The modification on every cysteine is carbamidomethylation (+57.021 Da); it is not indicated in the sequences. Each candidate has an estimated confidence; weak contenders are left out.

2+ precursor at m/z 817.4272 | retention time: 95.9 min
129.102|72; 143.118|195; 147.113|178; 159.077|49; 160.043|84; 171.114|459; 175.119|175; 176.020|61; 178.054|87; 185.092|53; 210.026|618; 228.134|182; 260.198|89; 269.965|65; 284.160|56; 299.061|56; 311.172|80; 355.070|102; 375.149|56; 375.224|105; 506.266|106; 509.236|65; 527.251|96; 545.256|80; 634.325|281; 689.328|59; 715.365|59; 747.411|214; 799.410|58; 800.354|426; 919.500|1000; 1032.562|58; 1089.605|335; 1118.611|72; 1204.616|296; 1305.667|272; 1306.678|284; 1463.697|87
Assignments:
- y1 +K, 147.11
- y2 +I, 260.20
- y3 +D, 375.22
- y4 +M, 506.27
- y5 +Q, 634.33
- y6 +L, 747.41
- y8 +TA, 919.50
- y9 +I, 1032.56
- y10 +G, 1089.61
- y11 +N(+0.98), 1204.62
- y12 +T, 1305.67
- b2 +VA, 171.11
- b3 +G, 228.13
- b6 +TTN(+0.98), 545.26
- b8 +GI, 715.37
- y1-H2O, 129.10
- b4-H2O, 311.17
- b6-H2O, 527.25
- a2, 143.12
- internal GT, 159.08
- y12 13C, 1306.68
Peptide call: VAGTTN(+0.98)GITALQMDIK
Reliability: 99%
Modified residues: deamidation on N6 | Formula: C69H120N18O25S | Explained intensity: 67% | Backbone bonds with an ion: 13 of 15 | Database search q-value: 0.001 | Residues the ladder does not order: V1-A2, T9-A10

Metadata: enzyme=trypsin. The instrument in this experiment was Q Exactive.